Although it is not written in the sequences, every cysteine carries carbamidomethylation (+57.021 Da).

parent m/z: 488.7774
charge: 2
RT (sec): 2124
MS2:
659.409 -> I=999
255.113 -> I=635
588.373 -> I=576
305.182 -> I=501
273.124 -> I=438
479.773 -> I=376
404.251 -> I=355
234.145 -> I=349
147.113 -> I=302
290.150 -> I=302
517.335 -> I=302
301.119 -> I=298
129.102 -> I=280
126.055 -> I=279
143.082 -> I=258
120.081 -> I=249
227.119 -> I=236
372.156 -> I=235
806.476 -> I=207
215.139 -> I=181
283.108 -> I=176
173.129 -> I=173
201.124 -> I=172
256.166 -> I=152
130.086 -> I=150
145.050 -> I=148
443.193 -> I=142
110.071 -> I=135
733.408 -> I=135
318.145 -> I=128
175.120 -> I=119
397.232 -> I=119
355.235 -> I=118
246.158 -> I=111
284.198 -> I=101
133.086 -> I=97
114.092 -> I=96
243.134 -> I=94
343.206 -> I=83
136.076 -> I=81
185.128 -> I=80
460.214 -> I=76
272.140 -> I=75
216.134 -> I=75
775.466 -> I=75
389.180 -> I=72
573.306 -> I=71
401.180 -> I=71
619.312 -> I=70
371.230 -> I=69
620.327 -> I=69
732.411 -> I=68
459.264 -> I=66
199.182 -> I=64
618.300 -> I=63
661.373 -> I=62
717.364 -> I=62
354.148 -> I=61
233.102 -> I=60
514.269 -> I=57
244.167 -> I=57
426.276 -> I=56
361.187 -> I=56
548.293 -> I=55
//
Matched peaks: 120.081 -> imm F, 129.102 -> y1-H2O, 130.086 -> y1-NH3, 143.082 -> a1, 147.113 -> y1, 185.128 -> internal AL, 216.134 -> y2-H2O, 234.145 -> y2, 256.166 -> internal AAL, 284.198 -> internal ALV, 290.150 -> a2, 301.119 -> b2-NH3, 305.182 -> y3, 318.145 -> b2, 355.235 -> internal AALV, 361.187 -> a3, 371.230 -> internal LVAS, 372.156 -> b3-NH3, 389.180 -> b3, 404.251 -> y4, 443.193 -> b4-NH3, 479.773 -> parent-H2O 2+, 517.335 -> y5, 573.306 -> b5, 588.373 -> y6, 659.409 -> y7, 806.476 -> y8
Rank 1: [Acetyl]-QFAALVASK, probability 0.99
PTMs: acetylation on the N-terminus
Calculated mass: 975.5389 Da
Precursor error: +1.3 ppm
Backbone bonds with an ion: 8 of 8
Taxon: Homo sapiens
Neutral mass: 975.540 Da

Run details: The origin of the sample is Homo sapiens. The enzyme used for digestion was trypsin. How were the ions fragmented? By HCD.